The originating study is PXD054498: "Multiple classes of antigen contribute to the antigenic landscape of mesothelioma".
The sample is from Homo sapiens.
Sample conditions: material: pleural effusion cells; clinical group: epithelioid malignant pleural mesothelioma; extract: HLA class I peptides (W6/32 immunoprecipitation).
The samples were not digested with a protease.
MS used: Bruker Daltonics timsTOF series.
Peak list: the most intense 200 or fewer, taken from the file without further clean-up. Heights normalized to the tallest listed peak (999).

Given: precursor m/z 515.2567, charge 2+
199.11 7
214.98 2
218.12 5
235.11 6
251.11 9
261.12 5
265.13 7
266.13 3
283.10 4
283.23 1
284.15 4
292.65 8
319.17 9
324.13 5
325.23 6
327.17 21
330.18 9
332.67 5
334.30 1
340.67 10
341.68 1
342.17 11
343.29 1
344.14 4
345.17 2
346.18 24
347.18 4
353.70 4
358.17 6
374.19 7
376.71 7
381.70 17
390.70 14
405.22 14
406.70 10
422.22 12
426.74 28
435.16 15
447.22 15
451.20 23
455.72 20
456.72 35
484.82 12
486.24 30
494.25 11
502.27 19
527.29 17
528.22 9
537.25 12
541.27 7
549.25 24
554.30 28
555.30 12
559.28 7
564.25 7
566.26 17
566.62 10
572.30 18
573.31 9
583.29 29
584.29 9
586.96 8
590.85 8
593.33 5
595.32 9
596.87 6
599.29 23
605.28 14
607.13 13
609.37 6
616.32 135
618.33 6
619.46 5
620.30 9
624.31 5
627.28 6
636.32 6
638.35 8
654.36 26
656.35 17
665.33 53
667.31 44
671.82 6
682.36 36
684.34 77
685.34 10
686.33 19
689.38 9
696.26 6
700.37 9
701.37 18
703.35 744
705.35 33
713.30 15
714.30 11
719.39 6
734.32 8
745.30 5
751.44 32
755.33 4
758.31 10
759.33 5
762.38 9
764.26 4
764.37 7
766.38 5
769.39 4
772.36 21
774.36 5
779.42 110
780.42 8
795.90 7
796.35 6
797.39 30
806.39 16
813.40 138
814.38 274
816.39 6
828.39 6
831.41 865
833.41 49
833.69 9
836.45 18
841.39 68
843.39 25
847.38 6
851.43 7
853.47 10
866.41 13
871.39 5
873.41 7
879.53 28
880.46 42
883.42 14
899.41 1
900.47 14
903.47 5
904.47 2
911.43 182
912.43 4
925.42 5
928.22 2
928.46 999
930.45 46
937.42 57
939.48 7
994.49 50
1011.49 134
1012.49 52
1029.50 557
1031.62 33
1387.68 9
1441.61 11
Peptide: TPQSNRPVM - 99%
Modifications: none
Formula: C42H72N14O14S
Calculated mass: 1028.5073 Da
Mass error: -8.2 ppm
Intensity explained: 70%
Cleavages seen: 7 of 8
Protein match: DNA-directed RNA polymerase II subunit RPB1 (POLR2A, P24928)
Position in protein: 527-535
Neutral mass: 1028.499 Da
Residues the ladder does not order: P7-V8
Interpreted peaks: {"346.18": "y3", "502.27": "y4", "616.32": "y5", "703.35": "y6", "831.41": "y7", "928.46": "y8", "199.11": "b2", "327.17": "b3", "684.34": "b6", "880.46": "b8", "599.29": "y5-NH3", "686.33": "y6-NH3", "813.40": "y7-H2O", "814.38": "y7-NH3", "911.43": "y8-NH3", "455.72": "y8-H2O++", "667.31": "b6-NH3", "764.37": "b7-NH3", "656.35": "a6", "1029.50": "precursor", "358.17": "internal-SNR", "486.24": "internal-QSNR", "583.29": "internal-PQSNR", "347.18": "y3 isotope", "584.29": "internal-PQSNR isotope", "685.34": "b6 isotope", "912.43": "y8-NH3 isotope"}